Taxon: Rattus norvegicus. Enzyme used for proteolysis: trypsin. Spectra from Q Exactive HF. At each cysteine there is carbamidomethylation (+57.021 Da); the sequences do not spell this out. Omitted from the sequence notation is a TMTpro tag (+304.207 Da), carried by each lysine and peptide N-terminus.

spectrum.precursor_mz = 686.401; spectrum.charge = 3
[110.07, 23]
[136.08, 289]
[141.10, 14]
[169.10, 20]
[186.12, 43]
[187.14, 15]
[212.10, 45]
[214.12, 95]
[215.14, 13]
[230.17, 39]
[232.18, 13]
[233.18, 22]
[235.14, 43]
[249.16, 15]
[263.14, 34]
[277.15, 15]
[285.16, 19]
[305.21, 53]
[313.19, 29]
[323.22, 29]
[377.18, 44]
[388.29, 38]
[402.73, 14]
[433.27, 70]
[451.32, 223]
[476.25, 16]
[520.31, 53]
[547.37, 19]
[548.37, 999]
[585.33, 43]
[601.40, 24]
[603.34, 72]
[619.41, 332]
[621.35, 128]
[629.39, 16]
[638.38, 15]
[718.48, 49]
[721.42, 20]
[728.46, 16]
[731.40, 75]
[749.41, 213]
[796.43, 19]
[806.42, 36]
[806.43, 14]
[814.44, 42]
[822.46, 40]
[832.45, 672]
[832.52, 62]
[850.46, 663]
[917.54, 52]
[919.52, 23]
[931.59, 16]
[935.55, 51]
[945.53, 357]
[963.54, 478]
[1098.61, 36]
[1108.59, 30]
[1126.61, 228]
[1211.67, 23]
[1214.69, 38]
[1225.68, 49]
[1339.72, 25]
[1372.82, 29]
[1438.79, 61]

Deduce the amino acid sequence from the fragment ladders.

Taking the precursor at m/z 686.401 with its charge of 3+, we get a neutral mass of 2056.181 Da.

y series from the C-terminal end, starting value H2O + H+ (19.018):
y1 451.32: +432.30 = K(+304.21)
y2 548.37: +97.05 = P
y3 619.41: +71.04 = A
y4 718.48: +99.07 = V
y5 832.52: +114.04 = N
y6 931.59: +99.07 = V
From the last y ion to the whole peptide (MH+): 1125.60 = a stretch that the mass alone does not identify

b series, N-terminal residue first, counted from a proton (1.007):
b1 433.27: +432.26 = Q with the terminal +304.21
b2 520.31: +87.04 = S
b3 621.35: +101.04 = T
b4 749.41: +128.06 = Q
b5 850.46: +101.05 = T
b6 963.54: +113.08 = L/I
b7 1126.61: +163.07 = Y
b8 1225.68: +99.07 = V
b9 1339.72: +114.04 = N
b10 1438.79: +99.07 = V
(MH+ - H2O) less the final b ion: 600.39 = a stretch that the mass alone does not identify

The assignment is QSTQTLYVNVAPK, and calculation gives its mass as 2056.181 Da. Telling L from I takes more than these masses.

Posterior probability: 0.99
Fragment assignments:
136.08,Y immonium
141.10,int(AP-CO)
169.10,int(AP)
186.12,int(VN-CO)
187.14,int(TL-CO)
214.12,int(VN)
215.14,int(TL)
235.14,int(YV-CO)
249.16,int(LY-CO)
263.14,int(YV)
277.15,int(LY)
285.16,int(NVA)
305.21,intact tag
313.19,int(VNV)
377.18,int(YVN)
433.27,b1
451.32,y1
476.25,int(YVNV)
520.31,b2
548.37,y2
601.40,y3-H2O
603.34,b3-H2O
619.41,y3
621.35,b3
718.48,y4
721.42,a4
731.40,b4-H2O
749.41,b4
822.46,a5
832.45,b5-H2O
832.52,y5
850.46,b5
931.59,y6
935.55,a6
945.53,b6-H2O
963.54,b6
1098.61,a7
1108.59,b7-H2O
1126.61,b7
1225.68,b8
1339.72,b9
1438.79,b10